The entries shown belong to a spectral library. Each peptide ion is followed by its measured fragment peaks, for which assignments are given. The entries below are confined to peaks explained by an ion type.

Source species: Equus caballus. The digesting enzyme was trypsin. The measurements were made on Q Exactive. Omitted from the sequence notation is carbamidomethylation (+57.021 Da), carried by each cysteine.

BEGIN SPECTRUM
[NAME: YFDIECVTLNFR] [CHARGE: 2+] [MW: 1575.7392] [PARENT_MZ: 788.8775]
M/Z Abundance Annotation
136.076 999 immonium Y
283.144 364 a2
426.167 220 b3
175.119 201 y1
1038.504 166 y8
201.123 143 int. VT
909.460 136 y7
1266.620 107 y10
650.362 103 y5
311.139 83 b2
749.430 63 y6
549.314 55 y4
436.230 55 y3
229.119 53 int. DI
215.139 52 int. TL
322.186 46 y2
263.103 40 int. FD
END SPECTRUM
Confidence: 99%